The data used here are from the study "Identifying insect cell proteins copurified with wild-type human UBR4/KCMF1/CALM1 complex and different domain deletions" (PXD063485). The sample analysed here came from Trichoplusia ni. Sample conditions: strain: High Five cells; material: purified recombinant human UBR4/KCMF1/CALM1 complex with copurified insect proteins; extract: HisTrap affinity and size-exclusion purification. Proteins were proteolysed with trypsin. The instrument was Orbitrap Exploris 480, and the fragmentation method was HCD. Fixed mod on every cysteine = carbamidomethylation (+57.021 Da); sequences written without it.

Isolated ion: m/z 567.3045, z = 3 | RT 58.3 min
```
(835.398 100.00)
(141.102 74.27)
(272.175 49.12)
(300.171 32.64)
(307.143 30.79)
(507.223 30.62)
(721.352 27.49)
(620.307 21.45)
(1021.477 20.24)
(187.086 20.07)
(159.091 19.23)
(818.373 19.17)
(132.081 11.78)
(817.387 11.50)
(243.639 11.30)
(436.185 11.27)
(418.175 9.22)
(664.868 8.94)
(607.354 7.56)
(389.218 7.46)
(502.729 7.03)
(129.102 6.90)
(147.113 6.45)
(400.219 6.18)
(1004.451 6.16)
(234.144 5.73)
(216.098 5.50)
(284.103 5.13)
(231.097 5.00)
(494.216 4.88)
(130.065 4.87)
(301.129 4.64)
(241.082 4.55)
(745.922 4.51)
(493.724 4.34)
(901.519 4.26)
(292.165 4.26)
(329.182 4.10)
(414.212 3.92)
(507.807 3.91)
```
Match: EELDAQLANRVQVSK
Confidence: very likely, 90%
Also possible: none
PTMs: none | Monoisotopic mass: 1698.8901 Da | Mass error: +0.9 ppm | Bonds covered: 6 of 14 | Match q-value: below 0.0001 | Protein: E3 ubiquitin protein ligase (LOC113491748, A0A7E5V8V6) | Location: 132-146 | Taxon: Trichoplusia ni | Measured neutral mass: 1698.892 Da
Ions assigned:
  129.102 y(1)-H2O
  147.113 y(1)
  231.097 a(2)
  234.144 y(2)
  241.082 b(2)-H2O
  507.807 y(9)²⁺
  607.354 y(11)²⁺
  664.868 y(12)²⁺
  901.519 y(8)